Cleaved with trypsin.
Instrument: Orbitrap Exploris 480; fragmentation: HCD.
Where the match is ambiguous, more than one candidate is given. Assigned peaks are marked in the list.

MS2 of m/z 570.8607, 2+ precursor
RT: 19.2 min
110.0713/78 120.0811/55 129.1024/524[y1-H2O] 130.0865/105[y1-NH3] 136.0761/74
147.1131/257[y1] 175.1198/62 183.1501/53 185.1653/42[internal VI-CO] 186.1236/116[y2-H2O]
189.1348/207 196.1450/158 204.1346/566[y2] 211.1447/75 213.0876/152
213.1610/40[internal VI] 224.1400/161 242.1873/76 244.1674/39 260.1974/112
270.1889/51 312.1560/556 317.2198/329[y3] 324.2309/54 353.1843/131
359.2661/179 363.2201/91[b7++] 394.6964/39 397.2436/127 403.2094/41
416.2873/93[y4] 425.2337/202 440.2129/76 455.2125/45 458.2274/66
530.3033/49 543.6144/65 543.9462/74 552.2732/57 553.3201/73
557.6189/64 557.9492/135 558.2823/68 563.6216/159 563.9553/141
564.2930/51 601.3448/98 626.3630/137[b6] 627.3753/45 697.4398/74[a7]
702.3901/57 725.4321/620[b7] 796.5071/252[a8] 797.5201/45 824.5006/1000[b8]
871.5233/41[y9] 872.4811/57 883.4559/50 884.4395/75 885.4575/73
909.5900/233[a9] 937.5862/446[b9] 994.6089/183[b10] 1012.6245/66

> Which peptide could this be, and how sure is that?
IRGVEAVVIGK (prob. 99%)

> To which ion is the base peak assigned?
The peak at m/z 824.5006 is b8: the first 8 residues (IRGVEAVV), charge 1+.

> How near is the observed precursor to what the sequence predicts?
Error +3.7 ppm vs. calculated m/z 570.8586.

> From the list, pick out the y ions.
y1, y2, y3, y4 and y9.

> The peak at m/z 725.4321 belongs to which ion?
The annotation at m/z 725.4321 is b7, which stands for the first 7 residues (IRGVEAV), charge 1+.